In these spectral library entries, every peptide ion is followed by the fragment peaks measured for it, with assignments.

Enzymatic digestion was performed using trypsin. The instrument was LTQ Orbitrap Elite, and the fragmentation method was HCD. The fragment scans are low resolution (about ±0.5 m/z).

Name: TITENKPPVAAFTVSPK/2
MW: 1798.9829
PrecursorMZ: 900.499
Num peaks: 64
147.1 11 y1
185.2 10
187.2 29 a2
215.2 10 b2
226.1 16 y2-H2O
231.1 13
243.2 31
244.1 21 y2
284.1 21
307.1 33
314.2 11 y3-NH3
331.2 18 y3
337.1 9
345.1 21
398.3 12
456.2 11
473.3 16
482.5 14
531.3 13 y5
550.8 12
557.6 12 y11(2+)
559.2 9 b5
560.2 10
570.3 12
571.4 11
587.3 35
588.2 44
597.3 10
598.7 11
616.5 9
636.3 9
643.2 9
656.7 10
670.4 13 b6-NH3
671.6 10
672.4 11
674.8 15
678.6 21 y13(2+) or y6
681.4 12
684.3 10
687.5 12 b6
695.6 10
701.3 17
704.8 10
705.5 11
707.4 9
709.6 8
716.2 20
717.4 10
718.4 11
719.8 11
749.2 9
765.3 10
767.4 10 b7-NH3
783.5 11
784.4 9 b7
852.4 14
870.5 17
892.6 9
1016.6 18 y10
1113.7 100 y11
1114.7 81 y11 isotope
1115.6 12
1539.9 9 b15-NH3
Confidence in the match: 99%

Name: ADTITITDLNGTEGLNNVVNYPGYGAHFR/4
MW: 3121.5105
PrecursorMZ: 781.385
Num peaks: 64
187.1 30 b2
214.2 12
215.2 19
250.0 9
270.1 23 b3-H2O
288.1 24 b3
328.4 10
355.2 19
383.2 14
401.1 9
453.0 54 y8(2+)
455.3 8
466.2 8
475.8 8
484.3 21 b5-H2O
502.3 14 b5
526.3 10
534.5 17 y9(2+)
579.3 15
583.5 17
587.4 18 y5 or a6
591.5 15 y10(2+)
597.4 14 b6-H2O
641.1 40 y11(2+)
642.1 11
682.5 9
690.3 12
747.4 13 y13(2+)
753.6 11
772.1 10
775.9 9
796.2 9
804.5 15 y14(2+)
805.4 10
807.5 9 y7
825.5 8
831.1 14
847.4 9
881.1 12
889.6 24 y16(2+)
890.6 10
897.6 12
904.5 100 y8
905.5 46 y8 isotope
906.4 10
945.6 12
954.3 27 y17(2+)
955.3 14
1004.8 10 y18(2+)
1024.6 16
1033.2 21 y19(2+)
1067.4 15 y9
1068.7 9
1081.3 9
1082.1 10
1090.3 18 y20(2+)
1091.1 8
1181.6 26 y10
1182.6 15 y10 isotope
1247.0 10
1254.9 8 y23(2+)
1255.7 12
1280.7 21 y11
1281.7 12 y11 isotope
Confidence in the match: 99%

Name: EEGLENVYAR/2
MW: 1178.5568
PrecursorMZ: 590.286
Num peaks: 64
143.1 17
147.1 6
171.0 9
175.0 13 y1
185.1 5
187.1 12
213.1 13
231.1 25 a2
241.2 27 b2-H2O
242.0 7
243.1 6
244.1 8
246.1 16 y2
259.1 10 b2
272.1 5
288.1 5 a3
298.1 15 b3-H2O
300.2 5
316.1 13 b3
365.2 7
383.2 36
384.2 8
392.2 5 y3-NH3
401.3 12 a4
409.3 65 y3
410.3 12 y3 isotope
411.2 16 b4-H2O
422.2 14
429.1 6 b4
440.2 5
459.9 6
463.3 6
473.8 5
477.1 5
491.1 7
496.1 7
508.3 26 y4
509.3 8 y4 isotope
514.3 5
530.9 5
535.3 5
540.4 10
558.3 7 b5
559.3 9
569.0 7
572.1 15
573.2 18
605.4 7 y5-NH3
622.4 85 y5
623.4 26 y5 isotope
648.3 5
654.2 5 b6-H2O
733.4 12 y6-H2O
734.5 19
735.3 6
751.4 100 y6
752.3 28 y6 isotope
753.4 11
762.4 10
864.5 8 y7
921.5 65 y8
922.5 30 y8 isotope
963.6 5
964.6 5
Confidence in the match: 99%